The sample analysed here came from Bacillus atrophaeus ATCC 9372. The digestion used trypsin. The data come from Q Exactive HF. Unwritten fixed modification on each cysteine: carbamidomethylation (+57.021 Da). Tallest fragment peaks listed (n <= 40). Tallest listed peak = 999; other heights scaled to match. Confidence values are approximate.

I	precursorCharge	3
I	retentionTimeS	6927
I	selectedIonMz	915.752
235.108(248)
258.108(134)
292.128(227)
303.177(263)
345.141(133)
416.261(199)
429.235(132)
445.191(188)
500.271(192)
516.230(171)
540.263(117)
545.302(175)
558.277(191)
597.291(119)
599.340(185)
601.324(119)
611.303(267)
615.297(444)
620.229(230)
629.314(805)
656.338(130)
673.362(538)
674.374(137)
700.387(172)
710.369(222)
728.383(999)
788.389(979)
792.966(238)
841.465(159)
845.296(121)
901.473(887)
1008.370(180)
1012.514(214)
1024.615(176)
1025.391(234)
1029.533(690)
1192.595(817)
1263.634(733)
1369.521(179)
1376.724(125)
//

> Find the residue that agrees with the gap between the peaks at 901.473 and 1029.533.
Between the peaks lies a gap of 128.060, matching glutamine (Q), for which the residue mass is 128.059.

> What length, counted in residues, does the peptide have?
The peptide has 22 residues.

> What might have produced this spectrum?
DFNNEQNYSEQIAYQIDQEIQR (prob. 99%)

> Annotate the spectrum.
235.11 is a2, 258.11 is internal EQ, 292.13 is internal YQ, 303.18 is y2, 345.14 is internal SEQ, 416.26 is y3, 545.30 is y4, 620.23 is b5, 656.34 is y5-17, 673.36 is y5, 788.39 is y6, 901.47 is y7, 1008.37 is b8-17, 1012.51 is y8-17, 1025.39 is b8, 1029.53 is y8, 1192.60 is y9, 1263.63 is y10, 1369.52 is b11, 1376.72 is y11

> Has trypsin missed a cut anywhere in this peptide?
Zero missed sites.

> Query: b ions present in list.
b5, b8 and b11.

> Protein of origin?
ATP-dependent zinc metalloprotease FtsH (ftsH, A0ABN3ZFS3), residues 538 to 559.

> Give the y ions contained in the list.
y2, y3, y4, y5, y6, y7, y8, y9, y10 and y11.